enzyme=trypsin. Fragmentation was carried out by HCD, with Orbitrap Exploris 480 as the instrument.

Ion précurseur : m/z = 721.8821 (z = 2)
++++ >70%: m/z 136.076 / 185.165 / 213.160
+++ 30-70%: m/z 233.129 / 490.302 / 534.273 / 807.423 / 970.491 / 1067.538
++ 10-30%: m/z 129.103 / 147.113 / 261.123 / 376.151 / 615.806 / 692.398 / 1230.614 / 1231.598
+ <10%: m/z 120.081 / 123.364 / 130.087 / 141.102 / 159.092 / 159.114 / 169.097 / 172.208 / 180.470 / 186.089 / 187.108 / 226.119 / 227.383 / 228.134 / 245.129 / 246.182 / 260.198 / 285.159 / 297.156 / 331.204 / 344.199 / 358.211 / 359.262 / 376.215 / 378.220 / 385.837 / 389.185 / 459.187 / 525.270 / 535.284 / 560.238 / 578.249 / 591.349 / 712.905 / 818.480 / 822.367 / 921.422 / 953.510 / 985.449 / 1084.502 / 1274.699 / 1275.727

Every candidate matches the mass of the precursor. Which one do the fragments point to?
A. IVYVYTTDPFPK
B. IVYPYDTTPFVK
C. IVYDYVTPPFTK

The answer is B, IVYPYDTTPFVK. Match counts for b and y ions: 6 for A, 12 for B and 6 for C.

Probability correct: 0.99
Explained peaks: Y immonium (136.076), a2 (185.165), b2 (213.160), y9 (1067.538), y4 (490.302), y9^2 (534.273), y8 (970.491), internal YP-28 (233.129), y7 (807.423), y10 (1230.614), internal YP (261.123), y1 (147.113), y10^2 (615.806), y6 (692.398), internal PYD (376.151), y1-18 (129.103), y2 (246.182), internal PF (245.129), internal PYDTT (578.249), y5 (591.349), y1-17 (130.087), internal PFV (344.199), F immonium (120.081), y9-18^2 (525.270), b3-18 (358.211)